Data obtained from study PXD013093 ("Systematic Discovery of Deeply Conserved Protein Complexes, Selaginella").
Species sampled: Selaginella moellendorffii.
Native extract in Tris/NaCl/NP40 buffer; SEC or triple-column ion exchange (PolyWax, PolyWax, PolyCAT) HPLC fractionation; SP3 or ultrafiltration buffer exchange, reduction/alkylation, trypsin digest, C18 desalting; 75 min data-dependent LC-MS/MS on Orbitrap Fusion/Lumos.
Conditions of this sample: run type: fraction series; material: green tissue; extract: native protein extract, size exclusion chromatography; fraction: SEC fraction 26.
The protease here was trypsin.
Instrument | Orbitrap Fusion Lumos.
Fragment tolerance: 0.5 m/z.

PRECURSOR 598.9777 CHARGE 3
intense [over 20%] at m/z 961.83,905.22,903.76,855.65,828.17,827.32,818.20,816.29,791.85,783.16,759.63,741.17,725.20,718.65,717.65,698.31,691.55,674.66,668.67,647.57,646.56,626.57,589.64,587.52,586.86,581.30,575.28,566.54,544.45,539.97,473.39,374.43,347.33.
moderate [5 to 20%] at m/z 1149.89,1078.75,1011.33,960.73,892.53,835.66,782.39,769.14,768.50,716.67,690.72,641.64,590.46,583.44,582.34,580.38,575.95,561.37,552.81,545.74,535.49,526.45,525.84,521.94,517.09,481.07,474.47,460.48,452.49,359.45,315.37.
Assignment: AAATTQFGSGWAWLSLK
Confidence in the match: very high, 99%
Alternatives: n/a
Modified residues: none | Elemental formula: C84H123N21O23 | Calculated mass: 1793.9101 Da | Bonds covered: 13 of 16 | Species: Selaginella moellendorffii | Residues the ladder does not order: G8-S9, L16-K17
Peak annotations:
| m/z | ion |
|---|---|
| 347.33 | y3 |
| 460.48 | y4 |
| 646.56 | y5 |
| 717.65 | y6 |
| 359.45 | y6 2+ |
| 903.76 | y7 |
| 452.49 | y7 2+ |
| 960.73 | y8 |
| 481.07 | y8 2+ |
| 552.81 | y10 2+ |
| 626.57 | y11 2+ |
| 690.72 | y12 2+ |
| 741.17 | y13 2+ |
| 791.85 | y14 2+ |
| 827.32 | y15 2+ |
| 315.37 | b4 |
| 544.45 | b6 |
| 691.55 | b7 |
| 835.66 | b9 |
| 892.53 | b10 |
| 1078.75 | b11 |
| 539.97 | b11 2+ |
| 1149.89 | b12 |
| 575.28 | b12 2+ |
| 668.67 | b13 2+ |
| 725.20 | b14 2+ |
| 768.50 | b15 2+ |
| 526.45 | b6-H2O |
| 566.54 | b12-H2O 2+ |
| 759.63 | b15-H2O 2+ |
| 816.29 | b16-H2O 2+ |
| 647.57 | y5 iso1 |
| 718.65 | y6 iso1 |